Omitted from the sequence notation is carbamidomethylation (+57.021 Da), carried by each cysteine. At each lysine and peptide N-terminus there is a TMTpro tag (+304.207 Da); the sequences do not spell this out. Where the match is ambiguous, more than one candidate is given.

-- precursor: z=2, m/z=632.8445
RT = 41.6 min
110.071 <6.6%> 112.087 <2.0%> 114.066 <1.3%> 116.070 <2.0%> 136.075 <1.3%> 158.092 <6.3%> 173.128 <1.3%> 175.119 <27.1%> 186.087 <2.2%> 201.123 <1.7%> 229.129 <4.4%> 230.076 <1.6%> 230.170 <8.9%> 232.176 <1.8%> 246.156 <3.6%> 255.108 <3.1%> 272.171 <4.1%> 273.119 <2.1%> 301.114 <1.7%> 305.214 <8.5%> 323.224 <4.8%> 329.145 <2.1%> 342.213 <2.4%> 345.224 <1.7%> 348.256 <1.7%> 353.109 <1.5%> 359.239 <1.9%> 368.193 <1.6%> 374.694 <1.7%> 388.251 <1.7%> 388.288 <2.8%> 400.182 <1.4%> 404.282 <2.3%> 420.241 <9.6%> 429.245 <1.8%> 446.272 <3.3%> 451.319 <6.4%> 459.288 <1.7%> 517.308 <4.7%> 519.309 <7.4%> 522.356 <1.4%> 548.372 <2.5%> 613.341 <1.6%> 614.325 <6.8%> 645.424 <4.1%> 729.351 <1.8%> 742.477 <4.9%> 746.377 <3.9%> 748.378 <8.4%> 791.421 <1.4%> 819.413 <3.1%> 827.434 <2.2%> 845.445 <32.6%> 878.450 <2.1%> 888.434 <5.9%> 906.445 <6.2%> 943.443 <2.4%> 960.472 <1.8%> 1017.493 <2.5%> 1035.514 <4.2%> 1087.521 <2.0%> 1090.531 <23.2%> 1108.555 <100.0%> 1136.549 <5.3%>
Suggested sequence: DVDNASLAR 0.99
Chemical formula: C46[13C]7H90N14[15N]2O19 | Monoisotopic mass: 1263.6744 Da | Precursor error: +0.1 ppm | Matched intensity: 44% | Cleavages seen: 7 of 8 | From protein: Vimentin (Vim, P20152) | Location: 209-217 | Organism: Mus musculus | Order not shown by the fragments: D3-N4
Assignments: 845.445 y8; 175.119 y1; 420.241 b1; 305.214 intact tag; 748.378 b4; 519.309 b2; 614.325 y6-NH3; 158.092 y1-NH3; 906.445 b6; 888.434 b6-H2O; 517.308 y5; 229.129 y2-NH3; 746.377 y7; 246.156 y2; 446.272 y4; 255.108 int(NAS-H2O); 819.413 b5; 342.213 y3-NH3; 827.434 y8-H2O; 329.145 int(VDN); 878.450 a6; 273.119 int(NAS); 112.087 imm(R-NH3); 359.239 y3; 429.245 y4-NH3; 729.351 y7-NH3; 301.114 int(DNA); 613.341 y6-H2O; 400.182 int(VDNA); 791.421 a5

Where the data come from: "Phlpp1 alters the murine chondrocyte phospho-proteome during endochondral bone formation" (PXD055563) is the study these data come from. This sample is of Mus musculus origin. Experimental condition: material: chondrocytes; extract: total protein (unenriched); fraction: 01. The digestion used trypsin. What were the spectra measured on? Orbitrap Fusion Lumos.